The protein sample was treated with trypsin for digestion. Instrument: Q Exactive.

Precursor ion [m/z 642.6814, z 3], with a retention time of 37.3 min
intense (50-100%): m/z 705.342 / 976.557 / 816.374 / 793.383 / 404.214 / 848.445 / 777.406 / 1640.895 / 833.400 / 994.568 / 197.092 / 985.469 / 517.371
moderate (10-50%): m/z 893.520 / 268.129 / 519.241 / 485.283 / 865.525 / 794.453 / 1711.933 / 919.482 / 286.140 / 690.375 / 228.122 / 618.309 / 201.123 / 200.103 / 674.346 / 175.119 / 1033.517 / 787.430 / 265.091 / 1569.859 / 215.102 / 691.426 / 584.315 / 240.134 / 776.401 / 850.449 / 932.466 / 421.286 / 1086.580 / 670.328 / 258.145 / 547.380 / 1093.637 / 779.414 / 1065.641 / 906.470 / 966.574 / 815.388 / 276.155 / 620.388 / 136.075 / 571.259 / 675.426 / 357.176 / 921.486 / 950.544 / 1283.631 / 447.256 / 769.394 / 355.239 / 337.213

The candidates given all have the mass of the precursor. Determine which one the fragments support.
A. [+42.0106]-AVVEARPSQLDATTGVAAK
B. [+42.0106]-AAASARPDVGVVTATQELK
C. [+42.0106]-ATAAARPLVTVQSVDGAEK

Candidate C, [+42.0106]-ATAAARPLVTVQSVDGAEK. Counting the matched b and y ions gives 0 for A, 1 for B and 19 for C.

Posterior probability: 99%
Marked peaks: 197.092 b2-H2O | 201.123 int(VT) | 215.102 b2 | 258.145 a3 | 268.129 b3-H2O | 276.155 y2 | 286.140 b3 | 357.176 b4 | 404.214 y4 | 519.241 y5 | 584.315 b6 | 618.309 y6 | 705.342 y7 | 794.453 b8 | 815.388 y8-H2O | 816.374 y8-NH3 | 833.400 y8 | 865.525 a9 | 893.520 b9 | 932.466 y9 | 966.574 a10 | 976.557 b10-H2O | 994.568 b10 | 1033.517 y10 | 1065.641 a11 | 1093.637 b11 | 1569.859 y15 | 1640.895 y16 | 1711.933 y17